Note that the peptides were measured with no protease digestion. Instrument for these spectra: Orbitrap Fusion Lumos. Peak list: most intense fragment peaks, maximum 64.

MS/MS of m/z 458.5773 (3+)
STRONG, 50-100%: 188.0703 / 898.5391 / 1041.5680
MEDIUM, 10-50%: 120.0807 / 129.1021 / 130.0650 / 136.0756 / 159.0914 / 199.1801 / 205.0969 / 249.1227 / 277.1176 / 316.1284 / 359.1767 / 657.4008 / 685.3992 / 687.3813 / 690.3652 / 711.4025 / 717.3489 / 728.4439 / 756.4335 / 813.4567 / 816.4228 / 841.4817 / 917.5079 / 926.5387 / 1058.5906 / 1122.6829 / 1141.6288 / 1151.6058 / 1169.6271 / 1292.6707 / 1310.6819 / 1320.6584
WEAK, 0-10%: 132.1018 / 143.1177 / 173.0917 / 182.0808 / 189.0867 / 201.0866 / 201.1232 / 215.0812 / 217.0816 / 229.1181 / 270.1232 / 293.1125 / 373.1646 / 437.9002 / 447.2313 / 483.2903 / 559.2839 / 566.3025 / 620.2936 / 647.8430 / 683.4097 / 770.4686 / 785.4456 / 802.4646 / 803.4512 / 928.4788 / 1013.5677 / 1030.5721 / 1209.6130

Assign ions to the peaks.
205.0969,y1
201.0866,b2
685.3992,b6
756.4335,b7
813.4567,b8
926.5387,b9
1041.5680,b10
1169.6271,b11
316.1284,y2-NH3
1151.6058,b11-H2O
173.0917,a2
657.4008,a6
728.4439,a7
1013.5677,a10
1141.6288,a11
159.0914,imm. W

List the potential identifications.
AEKRSIAGIDQW (0.99)

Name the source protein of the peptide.
DNA repair protein complementing XP-C cells (XPC, Q01831), residues 520 to 531.